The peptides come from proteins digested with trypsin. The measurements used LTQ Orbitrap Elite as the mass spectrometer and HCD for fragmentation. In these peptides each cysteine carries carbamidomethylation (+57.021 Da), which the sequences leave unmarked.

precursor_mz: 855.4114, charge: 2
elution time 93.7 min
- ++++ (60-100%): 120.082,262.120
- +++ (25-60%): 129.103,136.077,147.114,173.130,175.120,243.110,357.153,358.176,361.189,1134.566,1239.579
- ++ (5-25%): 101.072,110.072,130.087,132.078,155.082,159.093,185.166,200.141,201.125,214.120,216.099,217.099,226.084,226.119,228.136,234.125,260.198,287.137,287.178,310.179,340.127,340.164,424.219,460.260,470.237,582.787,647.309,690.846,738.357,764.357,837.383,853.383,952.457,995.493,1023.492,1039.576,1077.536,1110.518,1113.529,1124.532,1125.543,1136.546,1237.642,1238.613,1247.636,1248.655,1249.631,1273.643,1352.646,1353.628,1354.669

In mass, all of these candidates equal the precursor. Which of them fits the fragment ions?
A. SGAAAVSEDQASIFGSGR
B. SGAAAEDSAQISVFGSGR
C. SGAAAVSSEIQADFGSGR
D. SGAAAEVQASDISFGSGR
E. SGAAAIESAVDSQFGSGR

E, that is, SGAAAIESAVDSQFGSGR.

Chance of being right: 99%
Identified fragments:
Imm-Q 101.072
Imm-F 120.082
y(1)+ 175.120
int. AAA 214.120
b(3)+ 216.099
b(4)+ 287.137
b(5)-H2O+ 340.164
b(5)+ 358.176
y(7)+ 738.357
y(8)+ 853.383
y(9)+ 952.457
y(10)+ 1023.492
y(11)+ 1110.518
y(12)+ 1239.579
y(13)+ 1352.646